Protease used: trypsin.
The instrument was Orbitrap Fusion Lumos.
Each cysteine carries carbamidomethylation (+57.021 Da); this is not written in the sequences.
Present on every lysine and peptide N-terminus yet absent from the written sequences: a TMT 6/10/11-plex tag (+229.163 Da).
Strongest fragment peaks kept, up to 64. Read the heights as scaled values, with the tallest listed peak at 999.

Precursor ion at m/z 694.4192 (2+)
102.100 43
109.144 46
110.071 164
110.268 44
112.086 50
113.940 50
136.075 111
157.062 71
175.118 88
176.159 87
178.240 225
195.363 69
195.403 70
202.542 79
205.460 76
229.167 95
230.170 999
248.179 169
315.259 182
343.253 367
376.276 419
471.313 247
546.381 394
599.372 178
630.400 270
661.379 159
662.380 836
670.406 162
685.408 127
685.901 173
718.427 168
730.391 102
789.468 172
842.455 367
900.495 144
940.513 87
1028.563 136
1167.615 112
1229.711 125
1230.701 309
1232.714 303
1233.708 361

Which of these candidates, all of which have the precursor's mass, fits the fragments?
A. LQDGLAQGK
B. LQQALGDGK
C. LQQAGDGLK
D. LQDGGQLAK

Answer: C

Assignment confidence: 99%
Annotated peaks: 230.17 tag ion; 315.26 a(1); 343.25 b(1); 376.28 y(1); 471.31 b(2); 546.38 y(3); 599.37 b(3); 670.41 b(4); 685.41 precursor-H2O 2+; 685.90 precursor-NH3 2+; 718.43 y(5); 789.47 y(6); 842.46 b(6); 900.50 y(7)-NH3; 1028.56 y(8)-NH3